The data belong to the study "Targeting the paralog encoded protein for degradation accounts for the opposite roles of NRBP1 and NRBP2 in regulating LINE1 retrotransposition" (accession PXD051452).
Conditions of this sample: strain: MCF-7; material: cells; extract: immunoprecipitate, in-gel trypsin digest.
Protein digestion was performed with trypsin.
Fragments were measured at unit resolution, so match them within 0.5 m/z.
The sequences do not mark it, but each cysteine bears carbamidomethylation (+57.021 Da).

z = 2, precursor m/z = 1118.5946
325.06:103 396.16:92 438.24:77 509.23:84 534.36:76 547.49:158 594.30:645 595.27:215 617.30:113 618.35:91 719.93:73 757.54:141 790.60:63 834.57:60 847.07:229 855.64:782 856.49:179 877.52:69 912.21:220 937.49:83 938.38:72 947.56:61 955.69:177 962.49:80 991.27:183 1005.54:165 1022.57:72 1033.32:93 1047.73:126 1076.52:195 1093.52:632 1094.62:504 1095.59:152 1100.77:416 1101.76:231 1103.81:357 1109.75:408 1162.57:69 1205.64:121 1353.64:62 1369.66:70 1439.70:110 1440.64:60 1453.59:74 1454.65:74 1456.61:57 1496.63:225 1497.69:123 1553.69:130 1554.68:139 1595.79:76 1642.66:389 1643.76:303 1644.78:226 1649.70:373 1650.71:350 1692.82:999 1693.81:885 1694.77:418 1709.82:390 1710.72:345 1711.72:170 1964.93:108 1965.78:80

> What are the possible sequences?
AAIASIPVGSFEAGASGRPGPAPR
Estimated probability: 99%
Alternative assignments: none found

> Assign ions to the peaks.
y6 594.30
y11 1022.57
y12 1093.52
y12(2+) 547.49
y14 1369.66
y15 1456.61
y16(2+) 757.54
y18 1709.82
y18(2+) 855.64
y19(2+) 912.21
y20(2+) 955.69
y21(2+) 991.27
y22(2+) 1047.73
b18 1642.66
b22 1964.93
y3-H2O 325.06
y9-NH3 877.52
y11-NH3 1005.54
y12-NH3 1076.52
y13-NH3 1205.64
y15-NH3 1439.70
y15-H2O(2+) 719.93
y16-NH3 1496.63
y17-NH3 1595.79
y18-NH3 1692.82
b5-H2O 396.16
b6-H2O 509.23
precursor-H2O(2+) 1109.75
y6 isotope 595.27
y12 isotope 1094.62
y15-NH3 isotope 1440.64
y16-NH3 isotope 1497.69
b18 isotope 1643.76
y18-NH3 isotope 1693.81
y18 isotope 1710.72
b22 isotope 1965.78

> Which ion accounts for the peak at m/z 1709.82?
The ion y18 gives the peak at m/z 1709.82; it corresponds to the last 18 residues (PVGSFEAGASGRPGPAPR), charge 1+.